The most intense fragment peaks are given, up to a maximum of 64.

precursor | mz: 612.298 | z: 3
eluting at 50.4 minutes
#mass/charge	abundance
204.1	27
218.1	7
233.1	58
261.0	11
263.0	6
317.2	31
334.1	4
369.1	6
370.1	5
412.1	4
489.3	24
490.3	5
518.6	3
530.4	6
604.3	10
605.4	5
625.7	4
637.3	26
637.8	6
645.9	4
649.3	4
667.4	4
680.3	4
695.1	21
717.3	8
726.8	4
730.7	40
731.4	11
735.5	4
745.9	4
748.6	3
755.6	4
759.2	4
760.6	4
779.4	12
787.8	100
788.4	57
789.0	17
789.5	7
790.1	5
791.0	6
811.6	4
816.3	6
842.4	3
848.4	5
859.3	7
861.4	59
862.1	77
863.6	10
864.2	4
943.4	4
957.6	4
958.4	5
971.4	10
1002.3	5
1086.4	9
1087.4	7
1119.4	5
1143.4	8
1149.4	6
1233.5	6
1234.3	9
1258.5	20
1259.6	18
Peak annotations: 787.8 = y15(2+); 861.4 = y16(2+); 233.1 = a2; 730.7 = y14(2+); 317.2 = y3; 204.1 = y2; 637.3 = y12(2+); 489.3 = y5; 695.1 = y13(2+); 261.0 = b2; 604.3 = y6; 717.3 = y7; 605.4 = y6+i; 490.3 = y5+i; 649.3 = a6
Candidate sequences:
* IFDADDRGEVIDGDLGK [almost certain, 99%]
PTMs: none
Elemental formula: C78H123N21O30
Calculated monoisotopic mass: 1833.8745 Da
Matched intensity: 49%
Bonds covered: 10 of 16

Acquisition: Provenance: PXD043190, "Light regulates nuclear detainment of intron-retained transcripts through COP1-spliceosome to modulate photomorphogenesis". Sample: Arabidopsis thaliana. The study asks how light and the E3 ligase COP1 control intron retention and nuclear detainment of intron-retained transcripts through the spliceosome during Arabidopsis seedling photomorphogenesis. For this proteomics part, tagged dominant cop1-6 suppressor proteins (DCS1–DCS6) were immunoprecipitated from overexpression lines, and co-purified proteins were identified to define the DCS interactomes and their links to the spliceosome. Sample conditions: genotype: DCS6 overexpression (YFP tag); treatment: immunoprecipitation bait DCS6 (YFP tag). Proteins were proteolysed with trypsin. Instrument = Orbitrap Fusion; fragmentation = HCD. Fragments were measured at unit resolution, so match them within 0.5 m/z.